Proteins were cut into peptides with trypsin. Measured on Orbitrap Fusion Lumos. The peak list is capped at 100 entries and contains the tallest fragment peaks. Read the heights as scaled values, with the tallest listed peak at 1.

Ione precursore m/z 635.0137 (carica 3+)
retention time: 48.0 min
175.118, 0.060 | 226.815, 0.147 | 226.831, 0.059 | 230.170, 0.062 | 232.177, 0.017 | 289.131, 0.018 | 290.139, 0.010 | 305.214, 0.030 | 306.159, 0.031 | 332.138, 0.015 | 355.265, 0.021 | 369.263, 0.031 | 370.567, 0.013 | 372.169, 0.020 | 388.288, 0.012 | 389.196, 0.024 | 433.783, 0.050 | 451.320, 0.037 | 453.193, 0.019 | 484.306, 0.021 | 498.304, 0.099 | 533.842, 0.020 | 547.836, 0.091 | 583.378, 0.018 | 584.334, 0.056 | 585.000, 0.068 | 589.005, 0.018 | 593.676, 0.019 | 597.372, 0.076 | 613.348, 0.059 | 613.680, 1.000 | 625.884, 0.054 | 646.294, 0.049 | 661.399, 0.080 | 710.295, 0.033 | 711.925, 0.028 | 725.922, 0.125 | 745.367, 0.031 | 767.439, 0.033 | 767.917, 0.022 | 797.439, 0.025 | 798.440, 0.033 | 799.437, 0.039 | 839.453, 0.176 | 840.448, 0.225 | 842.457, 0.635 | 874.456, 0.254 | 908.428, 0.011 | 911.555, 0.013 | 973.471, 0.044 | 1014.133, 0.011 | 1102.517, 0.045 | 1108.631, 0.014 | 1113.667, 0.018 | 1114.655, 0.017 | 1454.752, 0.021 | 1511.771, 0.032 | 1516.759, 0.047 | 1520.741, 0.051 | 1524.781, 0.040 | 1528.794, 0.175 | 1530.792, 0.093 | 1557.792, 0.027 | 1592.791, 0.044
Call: [TMTpro]-K[TMTpro]EEVVGAEM[Oxidation]MR
Certainty: 99%
Mods: a TMTpro tag on the N-terminus, a TMTpro tag on K1 and oxidation on M9 | Chemical formula: C68[13C]14H141N17[15N]4O25S2 | Bonds covered: 10 of 10 | Measured neutral mass: 1902.019 Da
Assigned peaks:
mz,ion
613.680,precursor-CH4SO^3
725.922,b8^2
498.304,b3^2
547.836,b4^2
661.399,b7^2
597.372,b5^2
175.118,y1
625.884,b6^2
433.783,b2^2
646.294,y6-CH4SO
1102.517,y10-CH4SO
973.471,y9-CH4SO
799.437,b9^2
710.295,y6
745.367,y7-CH4SO
369.263,b1^2
306.159,y2
305.214,intact tag
389.196,y3-CH4SO
453.193,y3
289.131,y2-NH3
908.428,y8